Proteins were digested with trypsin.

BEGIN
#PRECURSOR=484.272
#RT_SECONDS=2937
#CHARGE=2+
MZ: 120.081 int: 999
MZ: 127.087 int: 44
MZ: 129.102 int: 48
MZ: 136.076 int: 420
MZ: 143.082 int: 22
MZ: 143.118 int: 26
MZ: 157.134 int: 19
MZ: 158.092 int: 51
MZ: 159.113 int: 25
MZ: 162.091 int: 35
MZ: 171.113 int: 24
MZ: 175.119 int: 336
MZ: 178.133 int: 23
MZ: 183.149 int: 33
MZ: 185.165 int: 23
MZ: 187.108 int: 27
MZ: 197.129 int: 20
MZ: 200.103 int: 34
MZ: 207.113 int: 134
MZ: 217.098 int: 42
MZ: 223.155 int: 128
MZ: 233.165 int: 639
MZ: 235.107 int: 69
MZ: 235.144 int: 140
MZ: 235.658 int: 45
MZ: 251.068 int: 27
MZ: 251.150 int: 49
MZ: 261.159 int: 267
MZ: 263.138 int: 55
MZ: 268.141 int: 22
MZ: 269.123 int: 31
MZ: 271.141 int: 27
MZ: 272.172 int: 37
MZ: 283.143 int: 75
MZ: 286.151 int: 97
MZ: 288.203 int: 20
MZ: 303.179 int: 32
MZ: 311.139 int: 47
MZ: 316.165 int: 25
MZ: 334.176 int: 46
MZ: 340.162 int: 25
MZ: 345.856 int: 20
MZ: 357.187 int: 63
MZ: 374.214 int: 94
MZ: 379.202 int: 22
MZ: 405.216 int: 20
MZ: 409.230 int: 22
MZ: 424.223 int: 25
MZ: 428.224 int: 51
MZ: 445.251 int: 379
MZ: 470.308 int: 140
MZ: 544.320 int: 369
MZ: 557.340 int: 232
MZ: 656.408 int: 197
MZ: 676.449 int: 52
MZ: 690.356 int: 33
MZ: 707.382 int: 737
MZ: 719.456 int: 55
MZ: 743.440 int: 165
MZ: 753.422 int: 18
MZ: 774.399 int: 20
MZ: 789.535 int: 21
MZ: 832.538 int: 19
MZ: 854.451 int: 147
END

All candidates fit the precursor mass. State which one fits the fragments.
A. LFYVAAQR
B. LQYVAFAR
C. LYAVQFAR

Answer: A, LFYVAAQR.

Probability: 0.99
Labelled peaks: Imm-F (120.081) | Imm-Y (136.076) | AA internal (143.082) | VA-CO internal (143.118) | y1-NH3 (158.092) | VA internal (171.113) | y1 (175.119) | AQ internal (200.103) | a2 (233.165) | YV-CO internal (235.144) | b2 (261.159) | YV internal (263.138) | AAQ internal (271.141) | FY-CO internal (283.143) | y2-NH3 (286.151) | y2 (303.179) | FY internal (311.139) | YVA internal (334.176) | y3-NH3 (357.187) | y3 (374.214) | YVAA internal (405.216) | b3 (424.223) | y4-NH3 (428.224) | y4 (445.251) | y5 (544.320) | y6-NH3 (690.356) | y6 (707.382) | y7 (854.451)